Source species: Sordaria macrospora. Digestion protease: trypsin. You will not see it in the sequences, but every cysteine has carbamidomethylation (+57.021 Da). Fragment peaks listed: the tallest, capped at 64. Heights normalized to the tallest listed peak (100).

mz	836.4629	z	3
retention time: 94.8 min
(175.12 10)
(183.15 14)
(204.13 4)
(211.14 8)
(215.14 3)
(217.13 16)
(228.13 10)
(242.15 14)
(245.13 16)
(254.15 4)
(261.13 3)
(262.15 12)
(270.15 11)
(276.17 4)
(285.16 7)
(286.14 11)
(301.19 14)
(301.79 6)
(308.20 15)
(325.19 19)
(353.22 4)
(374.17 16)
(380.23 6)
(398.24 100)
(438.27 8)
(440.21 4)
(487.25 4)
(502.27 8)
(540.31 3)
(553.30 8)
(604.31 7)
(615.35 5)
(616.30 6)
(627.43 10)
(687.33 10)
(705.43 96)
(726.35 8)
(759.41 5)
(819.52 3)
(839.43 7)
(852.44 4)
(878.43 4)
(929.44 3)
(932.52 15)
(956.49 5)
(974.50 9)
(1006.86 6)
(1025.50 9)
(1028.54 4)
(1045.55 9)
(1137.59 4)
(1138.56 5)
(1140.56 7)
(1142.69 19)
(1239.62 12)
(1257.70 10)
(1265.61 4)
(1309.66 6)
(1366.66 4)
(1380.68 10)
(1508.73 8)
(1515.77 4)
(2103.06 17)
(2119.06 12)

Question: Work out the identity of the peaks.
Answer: 204.13 [y2+ +GK]; 301.19 [y3+ +P]; 398.24 [y4+ +P]; 705.43 [y7+ +PPL]; 353.22 [y7++]; 1142.69 [y11+]; 242.15 [b2+ +LQ]; 502.27 [b4+ +LM[Oxidation]]; 615.35 [b5+ +L]; 759.41 [b7+ +SG]; 974.50 [b9+ +NT]; 380.23 [y4-H2O+]; 438.27 [b4-CH4SO+]; 956.49 [b9-H2O+]; 183.15 [PI-CO internal]; 211.14 [PI internal]; 228.13 [IN internal]; 261.13 [LM[Oxidation] internal]; 308.20 [LPP internal]; 325.19 [PIN internal]; 440.21 [DPIN internal]

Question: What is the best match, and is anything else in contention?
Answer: LQLM[Oxidation]LSGNTYIDPINLPPLPPGK (fairly high, 90%)

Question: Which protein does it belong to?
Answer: Uncharacterized protein (SMACR_01267, A0A8S9A063), residues 268 to 290.

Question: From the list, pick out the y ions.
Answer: y2, y3, y4, y7 and y11.

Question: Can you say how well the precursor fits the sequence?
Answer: That is an error of +6.5 ppm, since the calculated m/z is 836.4575.

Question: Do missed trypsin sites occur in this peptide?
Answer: It has none.